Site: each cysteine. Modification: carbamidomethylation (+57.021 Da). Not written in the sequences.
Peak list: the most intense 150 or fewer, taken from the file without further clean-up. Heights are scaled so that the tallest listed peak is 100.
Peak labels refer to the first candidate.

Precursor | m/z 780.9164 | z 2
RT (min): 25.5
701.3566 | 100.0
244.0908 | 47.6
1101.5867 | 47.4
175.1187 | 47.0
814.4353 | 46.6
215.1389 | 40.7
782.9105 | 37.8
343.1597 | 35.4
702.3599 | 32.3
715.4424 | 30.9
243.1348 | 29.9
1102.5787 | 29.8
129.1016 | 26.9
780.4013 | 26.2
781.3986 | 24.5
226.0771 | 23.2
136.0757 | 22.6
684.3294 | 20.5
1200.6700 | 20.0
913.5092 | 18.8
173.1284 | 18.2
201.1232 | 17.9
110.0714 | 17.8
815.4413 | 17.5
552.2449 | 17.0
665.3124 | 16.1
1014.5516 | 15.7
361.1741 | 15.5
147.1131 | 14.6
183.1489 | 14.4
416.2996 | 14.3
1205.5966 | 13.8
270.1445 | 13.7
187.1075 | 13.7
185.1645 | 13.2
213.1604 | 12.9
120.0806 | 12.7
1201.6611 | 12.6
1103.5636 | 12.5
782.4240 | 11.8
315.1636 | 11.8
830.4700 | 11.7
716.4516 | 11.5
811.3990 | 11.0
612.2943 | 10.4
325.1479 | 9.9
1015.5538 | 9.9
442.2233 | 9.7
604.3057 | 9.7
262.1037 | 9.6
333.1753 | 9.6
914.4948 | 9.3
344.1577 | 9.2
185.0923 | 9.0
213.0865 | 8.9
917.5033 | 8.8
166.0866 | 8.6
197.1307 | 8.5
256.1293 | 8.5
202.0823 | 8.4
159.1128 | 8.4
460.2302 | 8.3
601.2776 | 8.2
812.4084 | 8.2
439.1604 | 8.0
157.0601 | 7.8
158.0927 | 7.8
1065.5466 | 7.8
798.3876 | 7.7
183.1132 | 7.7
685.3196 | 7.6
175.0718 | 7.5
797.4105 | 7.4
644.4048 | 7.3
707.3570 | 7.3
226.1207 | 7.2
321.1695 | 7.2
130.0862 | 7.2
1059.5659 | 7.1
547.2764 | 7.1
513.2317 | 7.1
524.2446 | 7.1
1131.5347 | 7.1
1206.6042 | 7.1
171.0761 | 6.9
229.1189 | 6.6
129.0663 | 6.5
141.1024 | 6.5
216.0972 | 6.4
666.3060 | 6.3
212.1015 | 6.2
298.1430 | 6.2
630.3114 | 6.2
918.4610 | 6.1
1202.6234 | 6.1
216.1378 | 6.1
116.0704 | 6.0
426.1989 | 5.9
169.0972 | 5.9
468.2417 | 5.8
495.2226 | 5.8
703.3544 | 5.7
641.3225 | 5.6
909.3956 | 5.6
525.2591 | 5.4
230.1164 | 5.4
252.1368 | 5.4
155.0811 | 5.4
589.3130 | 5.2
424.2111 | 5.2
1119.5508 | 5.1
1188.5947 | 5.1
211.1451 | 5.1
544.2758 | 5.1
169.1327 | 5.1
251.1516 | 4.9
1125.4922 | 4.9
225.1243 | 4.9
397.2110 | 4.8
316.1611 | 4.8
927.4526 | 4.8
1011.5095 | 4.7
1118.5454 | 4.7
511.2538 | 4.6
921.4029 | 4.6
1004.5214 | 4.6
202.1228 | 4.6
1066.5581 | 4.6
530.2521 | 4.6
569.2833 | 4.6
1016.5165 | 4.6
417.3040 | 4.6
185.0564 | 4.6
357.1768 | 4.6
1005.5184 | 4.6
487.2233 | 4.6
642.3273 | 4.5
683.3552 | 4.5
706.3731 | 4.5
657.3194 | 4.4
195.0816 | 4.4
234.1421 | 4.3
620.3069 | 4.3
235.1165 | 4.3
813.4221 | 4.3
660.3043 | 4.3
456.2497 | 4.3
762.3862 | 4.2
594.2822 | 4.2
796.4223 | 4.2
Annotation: 175.1187 y1 +R, 604.3057 y6, 701.3566 y7 +P, 814.4353 y8 +L, 913.5092 y9 +V, 1101.5867 y11 +ST, 1200.6700 y12 +V, 175.0718 b2 +SS, 262.1037 b3 +S, 361.1741 b4 +V, 547.2764 b6 +VS, 1014.5516 b11, 158.0927 y1-NH3, 530.2521 y5-NH3, 683.3552 y7-H2O, 684.3294 y7-NH3, 796.4223 y8-H2O, 797.4105 y8-NH3, 157.0601 b2-H2O, 244.0908 b3-H2O, 343.1597 b4-H2O, 442.2233 b5-H2O, 630.3114 b7-H2O, 333.1753 a4, 252.1368 int PGP, 426.1989 int PGPSS, 702.3599 y7+i, 815.4413 y8+i, 1015.5538 b11+i
Rank 1: SSSVVSTVLPGPSSTR
Estimated confidence: 0.99
Mods: none; Elemental formula: C65H113N19O25; Calculated mass: 1559.8155 Da; Precursor mass error: +1.8 ppm; Explained intensity: 34%; Bond coverage: 11 of 15; Organism: Mus musculus; Stretches of unproven order: P12-T15

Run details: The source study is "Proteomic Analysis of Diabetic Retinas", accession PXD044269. Sample: Mus musculus. Recorded for this sample: strain: C57BL/6J; material: retina; extract: global proteome (no glycan enrichment). Digestion protease: trypsin. Recorded with HCD fragmentation (instrument: LTQ Orbitrap Velos).